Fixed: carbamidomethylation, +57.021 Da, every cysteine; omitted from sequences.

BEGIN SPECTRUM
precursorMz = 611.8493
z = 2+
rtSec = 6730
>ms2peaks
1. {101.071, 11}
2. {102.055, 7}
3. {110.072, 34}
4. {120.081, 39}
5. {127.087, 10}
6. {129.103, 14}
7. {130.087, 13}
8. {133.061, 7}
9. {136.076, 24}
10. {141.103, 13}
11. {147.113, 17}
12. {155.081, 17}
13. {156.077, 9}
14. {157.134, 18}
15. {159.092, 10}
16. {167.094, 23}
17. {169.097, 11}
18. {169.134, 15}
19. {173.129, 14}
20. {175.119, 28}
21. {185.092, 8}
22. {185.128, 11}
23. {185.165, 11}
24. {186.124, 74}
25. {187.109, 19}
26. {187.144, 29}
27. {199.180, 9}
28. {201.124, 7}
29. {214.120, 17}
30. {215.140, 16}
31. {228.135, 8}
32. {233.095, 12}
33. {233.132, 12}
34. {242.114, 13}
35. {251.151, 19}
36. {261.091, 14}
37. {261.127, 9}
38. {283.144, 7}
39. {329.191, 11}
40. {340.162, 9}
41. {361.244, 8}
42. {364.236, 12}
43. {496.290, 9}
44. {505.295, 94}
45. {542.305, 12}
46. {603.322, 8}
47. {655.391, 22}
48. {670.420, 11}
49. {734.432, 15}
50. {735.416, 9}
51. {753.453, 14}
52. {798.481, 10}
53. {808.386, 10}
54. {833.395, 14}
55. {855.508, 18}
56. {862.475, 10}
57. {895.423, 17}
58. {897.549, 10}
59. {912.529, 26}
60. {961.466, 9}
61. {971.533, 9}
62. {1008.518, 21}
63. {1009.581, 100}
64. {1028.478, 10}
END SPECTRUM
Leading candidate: NVPGSLLNVGPR, 99%
Monoisotopic mass: 1221.6830 Da; Matched intensity: 38%; Cleavages seen: 7 of 11; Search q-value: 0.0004; Protein match: Eukaryotic translation initiation factor 4 gamma 3 (EIF4G3, A0A8V0ZAW7); Taxon: Gallus gallus; Precursor neutral mass: 1221.684 Da
Annotation:
1009.58  y10
505.30  y10++
186.12  a2
175.12  y1
912.53  y9
655.39  y6
855.51  y8
214.12  b2
242.11  internal PGS
542.31  y5
329.19  y3
496.29  y10-H2O++

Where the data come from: Experimental condition: organism: Gallus gallus; fraction: high-pH fraction 7. Protease used: trypsin. MS2 spectra: HCD, acquired on Q Exactive.